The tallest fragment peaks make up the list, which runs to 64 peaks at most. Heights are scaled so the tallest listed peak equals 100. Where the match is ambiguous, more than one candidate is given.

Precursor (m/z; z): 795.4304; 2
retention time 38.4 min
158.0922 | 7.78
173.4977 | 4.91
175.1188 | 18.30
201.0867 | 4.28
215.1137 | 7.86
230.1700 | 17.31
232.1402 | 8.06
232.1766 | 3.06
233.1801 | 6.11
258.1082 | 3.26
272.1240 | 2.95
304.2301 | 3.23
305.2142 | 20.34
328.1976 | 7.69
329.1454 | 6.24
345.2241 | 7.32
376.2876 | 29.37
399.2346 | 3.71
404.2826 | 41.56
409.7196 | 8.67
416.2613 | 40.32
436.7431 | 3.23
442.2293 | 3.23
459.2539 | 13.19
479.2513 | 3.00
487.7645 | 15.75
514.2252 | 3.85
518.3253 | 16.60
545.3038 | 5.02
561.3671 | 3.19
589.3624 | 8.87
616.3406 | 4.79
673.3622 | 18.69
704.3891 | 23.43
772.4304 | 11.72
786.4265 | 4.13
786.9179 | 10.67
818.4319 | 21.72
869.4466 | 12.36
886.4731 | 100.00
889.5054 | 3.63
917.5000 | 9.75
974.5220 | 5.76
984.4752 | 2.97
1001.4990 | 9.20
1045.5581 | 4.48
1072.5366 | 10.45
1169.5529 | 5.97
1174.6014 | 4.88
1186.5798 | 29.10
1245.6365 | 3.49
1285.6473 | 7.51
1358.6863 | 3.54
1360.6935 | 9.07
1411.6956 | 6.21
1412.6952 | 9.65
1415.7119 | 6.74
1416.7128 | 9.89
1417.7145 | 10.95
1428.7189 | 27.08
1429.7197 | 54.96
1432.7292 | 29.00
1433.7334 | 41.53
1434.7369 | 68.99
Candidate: [TMTpro]-VNADNVGAEALGR
Estimated confidence: high
Modifications: a TMTpro tag on the N-terminus
Mass error: -2.0 ppm
Backbone bonds with an ion: 12 of 12
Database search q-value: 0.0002
Source protein: Hemoglobin subunit beta-2 (P11517)
Organism: Rattus norvegicus
Residues the ladder does not order: none
Interpreted peaks:
158.0922,y_1-NH3
175.1188,y_1
201.0867,AE internal
215.1137,y_2-NH3
232.1402,y_2
258.1082,GAE internal
272.1240,AEA internal
305.2142,whole tag
328.1976,y_3-NH3
329.1454,DNV internal
345.2241,y_3
376.2876,a_1
399.2346,y_4-NH3
404.2826,b_1
416.2613,y_4
518.3253,b_2
545.3038,y_5
561.3671,a_3
589.3624,b_3
616.3406,y_6
673.3622,y_7
704.3891,b_4
772.4304,y_8
786.4265,precursor-H2O^2
786.9179,precursor-NH3^2
818.4319,b_5
869.4466,y_9-NH3
886.4731,y_9
889.5054,a_6
917.5000,b_6
974.5220,b_7
984.4752,y_10-NH3
1001.4990,y_10
1045.5581,b_8
1072.5366,y_11
1169.5529,y_12-NH3
1174.6014,b_9
1186.5798,y_12
1245.6365,b_10

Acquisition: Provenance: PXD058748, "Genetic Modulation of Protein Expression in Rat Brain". The origin of the sample is Rattus norvegicus. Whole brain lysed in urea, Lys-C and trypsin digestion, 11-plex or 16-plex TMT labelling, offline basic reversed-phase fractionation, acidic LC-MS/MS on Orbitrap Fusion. Experimental condition: material: whole brain. Protease: trypsin. Spectra were recorded on Orbitrap Fusion using HCD fragmentation.